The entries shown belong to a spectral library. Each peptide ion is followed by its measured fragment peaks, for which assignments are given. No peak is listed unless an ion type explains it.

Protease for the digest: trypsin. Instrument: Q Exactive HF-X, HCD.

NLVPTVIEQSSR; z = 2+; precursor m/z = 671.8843
171.115 4 <int(PT-28)>
175.122 6 <y1>
199.110 6 <int(PT)>
200.142 37 <a2>
228.137 51 <b2>
280.170 3 <int(VPT-18)>
298.181 3 <int(VPT)>
309.196 5 <b3-18>
310.180 11 <b3-17>
327.207 42 <b3>
477.247 4 <y4>
508.779 16 <y9^2>
606.293 5 <y5>
719.377 9 <y6>
818.449 5 <y7>
919.499 5 <y8>
1016.550 100 <y9>
1115.619 6 <y10>
Estimated confidence: strong, 90%

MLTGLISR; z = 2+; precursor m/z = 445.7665
104.055 31 <M immonium>
175.122 10 <y1>
217.140 98 <a2>
245.135 20 <b2>
262.154 5 <y2>
272.163 5 <int(LTG)>
346.183 3 <b3>
371.239 5 <y7-18^2>
375.240 12 <y3>
436.761 4 <p-18^2>
488.326 6 <y4>
545.348 30 <y5>
628.386 4 <y6-18>
646.397 100 <y6>
741.474 6 <y7-18>
759.483 18 <y7>
Estimated confidence: very strong, 99%

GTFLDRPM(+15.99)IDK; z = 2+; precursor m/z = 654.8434
120.083 70 <F immonium>
129.104 26 <y1-18>
130.088 16 <y1-17>
131.083 7 <a2>
147.115 34 <y1>
159.079 9 <b2>
262.143 23 <y2>
288.138 27 <b3-18>
306.149 8 <b3>
543.809 12 <y9-64^2>
575.807 16 <y9^2>
622.844 100 <p-64^2>
645.843 19 <p-18^2>
690.368 9 <b6>
775.423 8 <y6>
826.456 8 <y7-64>
890.452 12 <y7>
939.541 8 <y8-64>
1003.534 11 <y8>
1098.576 10 <b10-64>
1162.569 11 <b10>
Estimated confidence: very strong, 99%

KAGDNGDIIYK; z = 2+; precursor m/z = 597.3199
101.109 7 <a1>
129.104 100 <y1-18>
130.088 24 <y1-17>
136.078 51 <Y immonium>
147.115 47 <y1>
183.116 8 <b2-17>
200.142 11 <b2>
292.170 9 <y2-18>
310.180 57 <y2>
372.193 8 <b4>
423.267 10 <y3>
536.350 11 <y4>
588.812 17 <p-17^2>
658.290 16 <b7>
771.375 24 <b8>
822.441 11 <y7>
856.461 8 <a9>
884.459 36 <b9>
994.498 23 <y9>
1047.524 12 <b10>
1048.512 7 <y10-17>
1065.536 25 <y10>
Estimated confidence: very strong, 99%

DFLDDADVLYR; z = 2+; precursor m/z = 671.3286
120.083 26 <F immonium>
175.121 10 <y1>
201.126 21 <int(LD-28)>
229.121 8 <int(LD)>
235.111 100 <a2>
263.106 59 <b2>
338.186 8 <y2>
376.192 6 <b3>
451.272 11 <y3>
550.342 18 <y4>
665.371 14 <y5>
736.409 21 <y6>
851.436 42 <y7>
966.465 61 <y8>
1079.552 30 <y9>
Estimated confidence: very strong, 99%